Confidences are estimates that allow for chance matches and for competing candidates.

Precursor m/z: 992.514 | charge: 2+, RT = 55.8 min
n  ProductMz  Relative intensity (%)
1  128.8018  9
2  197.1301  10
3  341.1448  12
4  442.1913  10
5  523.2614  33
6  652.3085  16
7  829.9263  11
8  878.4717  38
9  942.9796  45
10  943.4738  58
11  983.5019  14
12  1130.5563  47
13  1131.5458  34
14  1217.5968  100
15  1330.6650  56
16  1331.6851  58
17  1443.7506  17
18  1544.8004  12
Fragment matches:
197.1301  b2
341.1448  int PEN
442.1913  int PENT
523.2614  y5
652.3085  y6
829.9263  y15^2
878.4717  y8
942.9796  y17^2
943.4738  y17^2+i
983.5019  prec-18^2
1130.5563  y10
1217.5968  y11
1330.6650  y12
1443.7506  y13
1544.8004  y14
Putative peptide: VPENTLLSHDLLEGGYAR
Match confidence: 99%
Elemental formula: C87H138N24O29 | Calculated mass: 1983.0062 Da | Matched intensity: 83% | Cleavages seen: 11 of 17 | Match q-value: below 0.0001 | Protein's organism: Brucella abortus | Measured neutral mass: 1983.013 Da

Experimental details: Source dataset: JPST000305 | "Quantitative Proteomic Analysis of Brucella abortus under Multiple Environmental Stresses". Material from Brucella abortus was analysed. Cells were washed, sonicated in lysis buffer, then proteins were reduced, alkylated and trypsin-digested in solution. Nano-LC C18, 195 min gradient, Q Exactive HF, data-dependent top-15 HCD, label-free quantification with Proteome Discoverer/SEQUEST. Recorded for this sample: strain: 104-M; material: cells. Digest: trypsin.